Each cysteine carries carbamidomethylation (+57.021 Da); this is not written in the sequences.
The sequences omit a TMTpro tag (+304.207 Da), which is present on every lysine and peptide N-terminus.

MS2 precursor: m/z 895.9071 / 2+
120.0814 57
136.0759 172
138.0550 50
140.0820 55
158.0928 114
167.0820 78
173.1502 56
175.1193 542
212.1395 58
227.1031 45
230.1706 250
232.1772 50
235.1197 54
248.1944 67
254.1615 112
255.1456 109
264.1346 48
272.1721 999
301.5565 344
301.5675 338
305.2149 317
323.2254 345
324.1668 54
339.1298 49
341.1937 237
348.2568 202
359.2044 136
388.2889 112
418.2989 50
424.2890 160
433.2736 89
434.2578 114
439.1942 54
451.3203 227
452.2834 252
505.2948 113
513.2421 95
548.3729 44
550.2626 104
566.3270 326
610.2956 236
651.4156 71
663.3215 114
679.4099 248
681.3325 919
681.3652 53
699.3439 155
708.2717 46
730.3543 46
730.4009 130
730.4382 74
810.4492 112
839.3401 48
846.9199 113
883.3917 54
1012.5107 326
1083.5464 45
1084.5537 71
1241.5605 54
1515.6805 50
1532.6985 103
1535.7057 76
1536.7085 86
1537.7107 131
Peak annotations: {"immonium F": 120.0814, "y1-NH3": 158.0928, "y1": 175.1193, "y2-H2O": 254.1615, "y2-NH3": 255.1456, "y2": 272.1721, "intact tag": 305.2149, "y3-H3PO4": 341.1937, "a1": 424.2890, "b1": 452.2834, "y5-H3PO4": 513.2421, "b2": 566.3270, "y6-H3PO4": 610.2956, "a3": 651.4156, "b3": 679.4099, "y7-H3PO4": 681.3325, "y6": 708.2717, "b4": 810.4492, "parent-H3PO4++": 846.9199, "y9-H3PO4": 883.3917, "b6": 1012.5107, "b7": 1083.5464, "y12-H3PO4": 1241.5605}
Assignment: FNLMSDAPGDS(ph)PR
Assignment confidence: very strong
Elemental formula: C67[13C]7H117N18[15N]2O27PS | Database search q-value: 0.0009 | Precursor neutral mass: 1789.800 Da | Residues whose order the peaks leave open: S5-D6, P8-S11

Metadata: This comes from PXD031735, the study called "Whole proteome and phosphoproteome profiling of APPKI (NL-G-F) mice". Organism of origin: Mus musculus. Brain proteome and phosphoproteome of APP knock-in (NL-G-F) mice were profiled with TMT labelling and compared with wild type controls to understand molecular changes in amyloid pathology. Conditions of this sample: material: brain. Proteins were cut into peptides with trypsin. Instrument used: Q Exactive HF. Fragmentation used: HCD.